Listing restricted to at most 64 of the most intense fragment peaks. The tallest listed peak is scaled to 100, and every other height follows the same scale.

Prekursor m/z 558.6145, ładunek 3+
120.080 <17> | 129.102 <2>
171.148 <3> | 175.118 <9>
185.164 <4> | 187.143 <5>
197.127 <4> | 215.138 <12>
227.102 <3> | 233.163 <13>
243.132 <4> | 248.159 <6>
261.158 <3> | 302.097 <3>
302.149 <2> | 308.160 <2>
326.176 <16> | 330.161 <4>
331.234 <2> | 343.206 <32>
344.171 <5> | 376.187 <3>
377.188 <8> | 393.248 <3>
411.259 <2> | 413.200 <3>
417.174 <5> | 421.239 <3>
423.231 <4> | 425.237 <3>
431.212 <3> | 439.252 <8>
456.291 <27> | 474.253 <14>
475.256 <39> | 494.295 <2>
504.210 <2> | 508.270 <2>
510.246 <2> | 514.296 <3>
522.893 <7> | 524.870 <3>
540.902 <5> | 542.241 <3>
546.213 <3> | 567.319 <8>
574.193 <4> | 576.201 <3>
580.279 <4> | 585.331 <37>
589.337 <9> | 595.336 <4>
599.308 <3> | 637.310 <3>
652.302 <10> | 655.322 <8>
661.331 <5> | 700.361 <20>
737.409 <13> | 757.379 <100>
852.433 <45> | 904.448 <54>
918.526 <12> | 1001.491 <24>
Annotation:
  175.118 y1
  343.206 y3
  456.291 y4
  585.331 y5
  700.361 y6
  757.379 y7
  904.448 y8
  1001.491 y9
  243.132 b2
  567.319 y5-H2O
  439.252 b4-H2O
  655.322 b6-H2O
  215.138 a2
  302.097 internal-GDE
  302.149 internal-PFG
  417.174 internal-PFGD
  431.212 internal-TLES
  546.213 internal-PFGDE
  120.080 immonium F
Assignment: EITLESPFGDELPAR
Est. probability: 99%
Modified residues: none; Elemental formula: C74H116N18O26; Mass error: -5.5 ppm; Explained intensity: 56%; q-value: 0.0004; Observed mass: 1672.822 Da; Order not shown by the fragments: E1-I2, T3-S6, P13-A14

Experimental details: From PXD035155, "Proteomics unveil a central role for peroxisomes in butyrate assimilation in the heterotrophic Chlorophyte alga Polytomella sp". In terms of species, the sample is from Polytomella sp. SAG 198.80. Conditions of this sample: strain: SAG 198.80; material: cells; medium: HAP medium with acetate (1 gC/L); time: exponential growth phase. Digestion: trypsin. These spectra were measured on Q Exactive HF.